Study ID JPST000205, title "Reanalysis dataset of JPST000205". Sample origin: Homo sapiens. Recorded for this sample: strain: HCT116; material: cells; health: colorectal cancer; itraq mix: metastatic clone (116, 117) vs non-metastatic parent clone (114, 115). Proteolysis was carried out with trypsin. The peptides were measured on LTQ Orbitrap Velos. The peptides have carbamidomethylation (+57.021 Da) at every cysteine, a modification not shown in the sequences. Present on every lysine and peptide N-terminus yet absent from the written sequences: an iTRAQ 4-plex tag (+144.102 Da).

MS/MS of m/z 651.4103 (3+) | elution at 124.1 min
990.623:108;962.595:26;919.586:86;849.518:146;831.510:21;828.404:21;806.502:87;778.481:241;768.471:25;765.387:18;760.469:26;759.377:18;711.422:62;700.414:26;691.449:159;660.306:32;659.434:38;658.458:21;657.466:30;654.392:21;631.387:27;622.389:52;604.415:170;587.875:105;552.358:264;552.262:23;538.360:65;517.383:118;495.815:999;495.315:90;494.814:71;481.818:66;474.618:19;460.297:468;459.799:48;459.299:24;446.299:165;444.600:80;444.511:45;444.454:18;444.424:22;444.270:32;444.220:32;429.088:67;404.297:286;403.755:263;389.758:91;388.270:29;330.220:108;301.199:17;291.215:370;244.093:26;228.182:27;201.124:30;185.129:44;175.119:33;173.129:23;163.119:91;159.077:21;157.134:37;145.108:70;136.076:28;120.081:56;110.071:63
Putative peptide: LKEFLALASSSLLK
Estimated confidence: 99%
Mods: only the fixed ones
Chemical formula: C83[13C]9H158N19[15N]3O23
Theoretical neutral mass: 1951.2083 Da
Mass error: +0.4 ppm
Explained intensity: 74%
Bonds covered: 11 of 13
Protein match: Nck-associated protein 1 (NCKAP1, Q9Y2A7)
Measured neutral mass: 1951.209 Da
Assignments: [(120.081, "Imm-F"), (145.108, "whole tag"), (157.134, "int(LA-CO)"), (159.077, "int(AS)"), (173.129, "int(SL-CO)"), (185.129, "int(LA)"), (201.124, "int(SL)"), (291.215, "y1"), (330.220, "b3 2+"), (403.755, "b4 2+"), (404.297, "y2"), (460.297, "b5 2+"), (495.815, "b6 2+"), (517.383, "y3"), (552.358, "b7 2+"), (587.875, "b8 2+"), (604.415, "y4"), (622.389, "b9-H2O 2+"), (631.387, "b9 2+"), (659.434, "b3"), (691.449, "y5"), (760.469, "y6-H2O"), (778.481, "y6"), (806.502, "b4"), (831.510, "b13 2+"), (849.518, "y7"), (919.586, "b5"), (962.595, "y8"), (990.623, "b6")]